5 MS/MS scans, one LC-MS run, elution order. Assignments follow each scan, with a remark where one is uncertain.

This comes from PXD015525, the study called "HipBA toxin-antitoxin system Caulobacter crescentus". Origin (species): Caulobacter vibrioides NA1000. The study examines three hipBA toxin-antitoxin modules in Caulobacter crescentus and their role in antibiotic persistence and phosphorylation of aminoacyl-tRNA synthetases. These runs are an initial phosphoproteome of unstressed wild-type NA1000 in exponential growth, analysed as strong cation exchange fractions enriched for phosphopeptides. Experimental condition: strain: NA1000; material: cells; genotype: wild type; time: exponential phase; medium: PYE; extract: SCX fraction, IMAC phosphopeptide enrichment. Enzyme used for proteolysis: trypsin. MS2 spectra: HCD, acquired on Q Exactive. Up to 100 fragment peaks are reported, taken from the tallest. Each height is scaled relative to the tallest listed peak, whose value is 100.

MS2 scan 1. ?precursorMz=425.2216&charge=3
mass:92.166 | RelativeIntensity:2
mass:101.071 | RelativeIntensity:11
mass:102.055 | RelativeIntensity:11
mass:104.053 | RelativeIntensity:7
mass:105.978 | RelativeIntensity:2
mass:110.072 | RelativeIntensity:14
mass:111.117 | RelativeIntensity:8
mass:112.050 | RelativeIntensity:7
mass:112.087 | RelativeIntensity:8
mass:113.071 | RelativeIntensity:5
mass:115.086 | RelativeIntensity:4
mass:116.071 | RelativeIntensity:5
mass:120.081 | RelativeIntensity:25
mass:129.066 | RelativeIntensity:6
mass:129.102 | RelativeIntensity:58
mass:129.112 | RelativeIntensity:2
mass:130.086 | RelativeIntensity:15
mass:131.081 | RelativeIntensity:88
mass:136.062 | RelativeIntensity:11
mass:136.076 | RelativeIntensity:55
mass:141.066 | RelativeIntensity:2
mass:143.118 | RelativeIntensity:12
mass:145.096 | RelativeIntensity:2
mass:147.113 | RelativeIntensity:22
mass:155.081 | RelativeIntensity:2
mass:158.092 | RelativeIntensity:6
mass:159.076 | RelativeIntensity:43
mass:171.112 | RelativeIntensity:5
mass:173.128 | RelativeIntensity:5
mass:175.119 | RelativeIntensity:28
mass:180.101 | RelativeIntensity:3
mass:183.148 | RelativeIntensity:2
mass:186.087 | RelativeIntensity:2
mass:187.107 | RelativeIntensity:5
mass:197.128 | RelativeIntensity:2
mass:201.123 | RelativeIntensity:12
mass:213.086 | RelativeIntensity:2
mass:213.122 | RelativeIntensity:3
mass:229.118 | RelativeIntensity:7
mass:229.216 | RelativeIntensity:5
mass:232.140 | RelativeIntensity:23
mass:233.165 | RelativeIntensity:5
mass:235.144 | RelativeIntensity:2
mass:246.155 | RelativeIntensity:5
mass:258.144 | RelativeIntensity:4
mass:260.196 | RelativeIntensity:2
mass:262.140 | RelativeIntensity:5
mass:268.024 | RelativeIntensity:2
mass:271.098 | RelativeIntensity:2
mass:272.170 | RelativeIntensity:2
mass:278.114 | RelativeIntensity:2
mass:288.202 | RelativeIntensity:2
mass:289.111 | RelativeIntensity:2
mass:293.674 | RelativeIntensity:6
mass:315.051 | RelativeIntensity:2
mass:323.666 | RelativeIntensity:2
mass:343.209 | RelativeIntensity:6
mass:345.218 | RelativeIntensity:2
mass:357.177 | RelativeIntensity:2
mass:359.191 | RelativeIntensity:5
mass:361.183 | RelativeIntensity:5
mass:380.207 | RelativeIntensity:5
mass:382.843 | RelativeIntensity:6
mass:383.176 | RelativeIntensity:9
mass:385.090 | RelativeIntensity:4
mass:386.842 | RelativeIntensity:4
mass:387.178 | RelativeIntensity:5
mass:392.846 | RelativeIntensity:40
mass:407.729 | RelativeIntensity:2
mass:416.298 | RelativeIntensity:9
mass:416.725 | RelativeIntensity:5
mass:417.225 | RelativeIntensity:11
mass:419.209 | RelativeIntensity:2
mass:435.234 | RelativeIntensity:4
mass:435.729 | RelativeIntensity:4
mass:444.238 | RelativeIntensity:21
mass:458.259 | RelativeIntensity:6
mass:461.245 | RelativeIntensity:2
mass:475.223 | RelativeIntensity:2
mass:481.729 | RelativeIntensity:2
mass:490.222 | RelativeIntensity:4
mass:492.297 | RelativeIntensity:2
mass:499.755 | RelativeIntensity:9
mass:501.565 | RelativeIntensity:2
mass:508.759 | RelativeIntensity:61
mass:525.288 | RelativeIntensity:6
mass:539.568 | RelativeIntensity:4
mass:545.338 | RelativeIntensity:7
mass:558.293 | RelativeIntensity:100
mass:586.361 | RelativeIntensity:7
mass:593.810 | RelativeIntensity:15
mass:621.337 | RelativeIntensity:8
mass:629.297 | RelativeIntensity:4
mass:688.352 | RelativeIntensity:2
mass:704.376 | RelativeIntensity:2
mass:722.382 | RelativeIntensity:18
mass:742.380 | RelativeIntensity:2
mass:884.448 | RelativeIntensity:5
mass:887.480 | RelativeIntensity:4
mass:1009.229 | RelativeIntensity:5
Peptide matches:
- SAVEQIREEGR (confidence 0.99)
Monoisotopic mass: 1272.6422 Da
Cleavages seen: 10 of 10
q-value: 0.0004
Observed mass: 1272.643 Da
Peak assignments:
558.293 → y9^2
131.081 → a2
508.759 → y8^2
159.076 → b2
175.119 → y1
232.140 → y2
444.238 → y7^2
593.810 → y10^2
143.118 → AV-CO internal
201.123 → VE-CO internal
101.071 → Q immonium
102.055 → E immonium
499.755 → y8-H2O^2
112.087 → R-NH3 immonium
229.118 → VE internal
158.092 → y1-NH3
361.183 → y3
171.112 → AV internal
380.207 → y6^2
435.729 → y7-NH3^2
258.144 → b3
435.234 → y7-H2O^2
490.222 → y4
629.297 → y5-NH3
742.380 → y6-NH3
141.066 → b2-H2O
323.666 → y5^2
357.177 → VEQ internal
129.112 → R immonium

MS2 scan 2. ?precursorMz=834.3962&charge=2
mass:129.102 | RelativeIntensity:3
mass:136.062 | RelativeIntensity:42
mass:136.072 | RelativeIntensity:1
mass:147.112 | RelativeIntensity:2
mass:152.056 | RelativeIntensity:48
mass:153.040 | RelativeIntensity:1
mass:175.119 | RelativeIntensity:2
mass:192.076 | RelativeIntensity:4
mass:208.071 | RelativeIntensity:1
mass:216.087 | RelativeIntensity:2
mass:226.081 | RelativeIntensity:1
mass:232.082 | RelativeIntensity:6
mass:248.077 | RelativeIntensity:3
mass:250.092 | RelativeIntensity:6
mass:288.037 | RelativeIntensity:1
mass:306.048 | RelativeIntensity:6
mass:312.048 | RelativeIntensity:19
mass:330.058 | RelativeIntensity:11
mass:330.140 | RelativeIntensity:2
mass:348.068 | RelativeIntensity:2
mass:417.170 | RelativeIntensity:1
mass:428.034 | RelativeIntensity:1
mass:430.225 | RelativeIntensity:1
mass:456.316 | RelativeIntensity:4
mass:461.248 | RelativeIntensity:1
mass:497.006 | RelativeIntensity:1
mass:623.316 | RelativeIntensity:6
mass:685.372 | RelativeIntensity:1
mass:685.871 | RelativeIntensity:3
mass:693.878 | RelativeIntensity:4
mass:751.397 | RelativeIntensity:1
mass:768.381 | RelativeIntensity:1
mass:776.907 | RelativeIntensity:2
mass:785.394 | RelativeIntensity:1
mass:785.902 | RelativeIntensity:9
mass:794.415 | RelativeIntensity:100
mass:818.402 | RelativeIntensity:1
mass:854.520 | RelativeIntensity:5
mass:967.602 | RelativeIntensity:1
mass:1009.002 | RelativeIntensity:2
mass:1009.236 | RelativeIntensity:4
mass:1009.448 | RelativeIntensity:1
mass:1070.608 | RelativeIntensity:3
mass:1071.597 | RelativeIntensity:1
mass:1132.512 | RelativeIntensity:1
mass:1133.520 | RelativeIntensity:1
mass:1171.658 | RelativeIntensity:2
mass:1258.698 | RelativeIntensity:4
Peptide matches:
- S[+79.9663]NQSTCINQRPLVK (confidence 0.90)
Monoisotopic mass: 1666.7862 Da
Cleavages seen: 8 of 13
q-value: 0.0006
Observed mass: 1666.778 Da
Peak assignments:
854.520 → y7
1258.698 → y11
456.316 → y4
693.878 → y12^2
1070.608 → y9
129.102 → y1-H2O
1171.658 → y10
147.112 → y1
967.602 → y8

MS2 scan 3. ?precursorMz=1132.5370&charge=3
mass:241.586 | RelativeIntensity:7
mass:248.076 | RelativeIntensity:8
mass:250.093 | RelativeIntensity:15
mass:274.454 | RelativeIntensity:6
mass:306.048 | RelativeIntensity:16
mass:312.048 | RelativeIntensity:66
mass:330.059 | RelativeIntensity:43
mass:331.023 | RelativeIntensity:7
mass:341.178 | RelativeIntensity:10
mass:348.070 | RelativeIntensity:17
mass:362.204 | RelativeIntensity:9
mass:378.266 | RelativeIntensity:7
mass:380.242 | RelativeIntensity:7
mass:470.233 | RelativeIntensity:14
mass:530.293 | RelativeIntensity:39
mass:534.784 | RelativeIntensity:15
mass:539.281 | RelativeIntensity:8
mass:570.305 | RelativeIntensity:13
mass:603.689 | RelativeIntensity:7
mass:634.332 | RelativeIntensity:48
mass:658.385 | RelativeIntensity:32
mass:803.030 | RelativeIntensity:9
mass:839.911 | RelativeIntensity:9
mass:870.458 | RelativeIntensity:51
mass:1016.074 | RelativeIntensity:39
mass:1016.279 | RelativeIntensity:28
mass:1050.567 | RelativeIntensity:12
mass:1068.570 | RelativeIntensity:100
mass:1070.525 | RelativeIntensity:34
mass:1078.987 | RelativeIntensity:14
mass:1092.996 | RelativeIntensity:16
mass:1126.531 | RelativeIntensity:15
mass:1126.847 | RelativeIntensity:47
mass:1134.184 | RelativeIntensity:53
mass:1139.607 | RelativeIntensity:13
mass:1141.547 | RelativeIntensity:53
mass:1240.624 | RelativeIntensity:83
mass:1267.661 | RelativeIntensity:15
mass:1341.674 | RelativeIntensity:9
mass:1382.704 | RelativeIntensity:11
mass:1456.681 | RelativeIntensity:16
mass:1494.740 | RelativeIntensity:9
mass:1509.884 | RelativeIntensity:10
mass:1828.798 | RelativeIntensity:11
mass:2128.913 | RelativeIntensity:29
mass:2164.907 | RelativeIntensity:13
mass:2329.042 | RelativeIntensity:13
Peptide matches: none found
Observed mass: 3394.589 Da

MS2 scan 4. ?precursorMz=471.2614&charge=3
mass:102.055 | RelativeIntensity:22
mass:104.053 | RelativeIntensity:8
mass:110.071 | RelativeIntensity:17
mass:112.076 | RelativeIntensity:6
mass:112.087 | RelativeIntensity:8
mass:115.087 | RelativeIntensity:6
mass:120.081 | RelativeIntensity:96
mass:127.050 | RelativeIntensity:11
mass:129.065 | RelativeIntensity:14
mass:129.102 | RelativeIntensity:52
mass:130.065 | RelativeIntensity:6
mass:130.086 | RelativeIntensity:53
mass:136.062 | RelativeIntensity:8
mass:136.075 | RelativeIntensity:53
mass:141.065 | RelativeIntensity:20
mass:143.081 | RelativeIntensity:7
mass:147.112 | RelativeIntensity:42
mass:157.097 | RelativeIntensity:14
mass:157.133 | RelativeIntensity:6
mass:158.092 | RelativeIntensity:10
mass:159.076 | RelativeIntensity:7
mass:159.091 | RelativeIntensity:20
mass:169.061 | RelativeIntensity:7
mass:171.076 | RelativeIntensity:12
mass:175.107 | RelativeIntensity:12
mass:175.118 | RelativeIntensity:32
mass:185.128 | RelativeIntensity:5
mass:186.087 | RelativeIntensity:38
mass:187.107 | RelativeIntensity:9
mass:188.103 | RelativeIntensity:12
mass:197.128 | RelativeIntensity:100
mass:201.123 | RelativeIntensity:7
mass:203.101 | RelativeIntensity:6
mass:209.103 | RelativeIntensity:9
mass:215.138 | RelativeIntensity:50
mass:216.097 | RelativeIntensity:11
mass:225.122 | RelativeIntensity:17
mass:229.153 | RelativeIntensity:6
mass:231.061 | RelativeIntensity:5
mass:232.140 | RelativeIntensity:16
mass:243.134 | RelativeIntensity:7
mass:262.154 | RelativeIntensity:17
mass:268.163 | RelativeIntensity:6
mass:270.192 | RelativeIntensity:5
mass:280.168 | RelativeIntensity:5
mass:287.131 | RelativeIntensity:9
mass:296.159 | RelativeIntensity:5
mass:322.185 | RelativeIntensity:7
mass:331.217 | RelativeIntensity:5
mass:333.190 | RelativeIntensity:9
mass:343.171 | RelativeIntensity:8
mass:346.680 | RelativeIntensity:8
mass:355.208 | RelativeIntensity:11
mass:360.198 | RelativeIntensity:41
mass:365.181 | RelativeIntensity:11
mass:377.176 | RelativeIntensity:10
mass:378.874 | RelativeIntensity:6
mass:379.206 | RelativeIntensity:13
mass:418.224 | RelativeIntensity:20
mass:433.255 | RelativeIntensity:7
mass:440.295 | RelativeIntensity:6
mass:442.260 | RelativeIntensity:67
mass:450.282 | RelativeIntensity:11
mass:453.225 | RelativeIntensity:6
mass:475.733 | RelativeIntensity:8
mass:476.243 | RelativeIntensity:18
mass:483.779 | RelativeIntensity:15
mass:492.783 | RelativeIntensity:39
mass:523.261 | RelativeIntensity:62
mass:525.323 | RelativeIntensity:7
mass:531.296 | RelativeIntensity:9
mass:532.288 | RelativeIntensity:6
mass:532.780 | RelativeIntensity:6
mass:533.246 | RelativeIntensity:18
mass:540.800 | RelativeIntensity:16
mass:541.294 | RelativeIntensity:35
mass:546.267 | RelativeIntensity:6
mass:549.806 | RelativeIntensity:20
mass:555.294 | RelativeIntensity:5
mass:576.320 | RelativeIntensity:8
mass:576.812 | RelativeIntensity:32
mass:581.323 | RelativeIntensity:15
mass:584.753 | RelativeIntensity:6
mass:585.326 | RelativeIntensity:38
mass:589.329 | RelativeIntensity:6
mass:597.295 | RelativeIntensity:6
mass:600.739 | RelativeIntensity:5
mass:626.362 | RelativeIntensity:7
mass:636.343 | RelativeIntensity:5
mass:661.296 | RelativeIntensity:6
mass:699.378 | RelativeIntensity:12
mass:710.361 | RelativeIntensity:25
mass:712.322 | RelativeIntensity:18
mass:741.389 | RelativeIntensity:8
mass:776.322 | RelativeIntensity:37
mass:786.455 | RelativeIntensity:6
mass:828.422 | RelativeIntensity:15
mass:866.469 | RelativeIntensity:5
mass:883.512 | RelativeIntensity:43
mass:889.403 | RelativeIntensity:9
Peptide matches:
- ELANTPVRPTWK (confidence 0.99)
Monoisotopic mass: 1410.7619 Da
Cleavages seen: 8 of 11
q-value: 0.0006
Observed mass: 1410.762 Da
Peak assignments:
442.260 → y7^2
130.086 → y1-NH3
129.102 → y1-H2O
215.138 → a2
883.512 → y7
147.112 → y1
492.783 → y8^2
585.326 → y10^2
541.294 → y9-NH3^2
576.812 → y10-NH3^2
102.055 → a1
159.091 → W immonium
549.806 → y9^2
225.122 → b2-H2O
540.800 → y9-H2O^2
483.779 → y8-H2O^2
450.282 → PVRP internal
355.208 → RPT internal
531.296 → y4
333.190 → y2
112.087 → R-NH3 immonium
576.320 → y10-H2O^2
243.134 → b2
433.255 → y7-H2O^2
786.455 → y6
296.159 → b3-H2O

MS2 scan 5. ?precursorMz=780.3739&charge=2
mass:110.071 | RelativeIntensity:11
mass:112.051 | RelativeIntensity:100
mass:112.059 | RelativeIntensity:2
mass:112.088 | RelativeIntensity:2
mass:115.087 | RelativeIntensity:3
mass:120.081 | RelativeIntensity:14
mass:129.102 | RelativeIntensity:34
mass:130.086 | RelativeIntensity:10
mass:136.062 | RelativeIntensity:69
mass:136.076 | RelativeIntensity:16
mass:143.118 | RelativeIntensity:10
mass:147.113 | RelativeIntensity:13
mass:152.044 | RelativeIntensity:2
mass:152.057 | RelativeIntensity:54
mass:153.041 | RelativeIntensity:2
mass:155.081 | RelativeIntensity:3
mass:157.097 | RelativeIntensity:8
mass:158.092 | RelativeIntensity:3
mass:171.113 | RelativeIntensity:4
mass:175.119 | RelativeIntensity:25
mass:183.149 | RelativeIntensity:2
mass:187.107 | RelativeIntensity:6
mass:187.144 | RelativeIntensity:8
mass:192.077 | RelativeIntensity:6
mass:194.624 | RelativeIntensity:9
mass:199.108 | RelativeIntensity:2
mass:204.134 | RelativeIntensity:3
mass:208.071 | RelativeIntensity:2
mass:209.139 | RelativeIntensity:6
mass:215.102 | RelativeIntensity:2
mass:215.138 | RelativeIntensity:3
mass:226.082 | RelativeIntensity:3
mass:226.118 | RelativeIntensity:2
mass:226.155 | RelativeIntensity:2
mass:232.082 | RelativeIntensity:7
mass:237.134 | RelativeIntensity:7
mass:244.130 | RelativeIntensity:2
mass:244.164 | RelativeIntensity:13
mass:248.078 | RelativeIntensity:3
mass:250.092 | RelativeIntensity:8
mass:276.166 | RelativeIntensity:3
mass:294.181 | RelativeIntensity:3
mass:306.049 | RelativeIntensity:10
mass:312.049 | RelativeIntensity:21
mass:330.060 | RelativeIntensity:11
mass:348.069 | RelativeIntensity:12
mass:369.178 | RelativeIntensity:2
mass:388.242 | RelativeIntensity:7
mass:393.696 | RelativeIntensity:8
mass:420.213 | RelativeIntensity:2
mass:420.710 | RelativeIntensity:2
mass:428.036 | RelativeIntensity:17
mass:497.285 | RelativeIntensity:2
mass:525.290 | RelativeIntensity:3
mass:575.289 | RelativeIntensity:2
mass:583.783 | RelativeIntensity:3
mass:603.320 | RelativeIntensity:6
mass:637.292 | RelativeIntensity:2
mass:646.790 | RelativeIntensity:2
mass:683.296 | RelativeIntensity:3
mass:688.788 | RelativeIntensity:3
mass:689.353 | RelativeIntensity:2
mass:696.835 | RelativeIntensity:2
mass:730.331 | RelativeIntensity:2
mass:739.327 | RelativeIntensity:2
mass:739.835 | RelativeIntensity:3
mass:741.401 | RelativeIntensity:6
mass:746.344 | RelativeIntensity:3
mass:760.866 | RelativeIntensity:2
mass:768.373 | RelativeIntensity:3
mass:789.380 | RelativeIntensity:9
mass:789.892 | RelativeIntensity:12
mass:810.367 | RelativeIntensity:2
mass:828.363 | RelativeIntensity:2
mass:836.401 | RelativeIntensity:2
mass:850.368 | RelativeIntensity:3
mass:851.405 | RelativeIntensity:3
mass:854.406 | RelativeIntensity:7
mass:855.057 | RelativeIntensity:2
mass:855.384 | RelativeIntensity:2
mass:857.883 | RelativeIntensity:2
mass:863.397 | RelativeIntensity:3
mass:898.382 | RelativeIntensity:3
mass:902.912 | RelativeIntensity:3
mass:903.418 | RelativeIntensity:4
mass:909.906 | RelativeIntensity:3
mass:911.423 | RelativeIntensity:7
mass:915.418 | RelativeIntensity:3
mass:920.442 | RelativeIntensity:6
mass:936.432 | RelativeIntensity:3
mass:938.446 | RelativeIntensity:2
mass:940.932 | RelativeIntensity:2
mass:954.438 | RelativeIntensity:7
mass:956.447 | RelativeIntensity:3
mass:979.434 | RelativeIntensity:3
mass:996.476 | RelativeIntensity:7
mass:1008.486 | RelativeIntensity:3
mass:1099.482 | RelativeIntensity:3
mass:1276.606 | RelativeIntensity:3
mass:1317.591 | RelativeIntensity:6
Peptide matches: unassigned
Observed mass: 1558.733 Da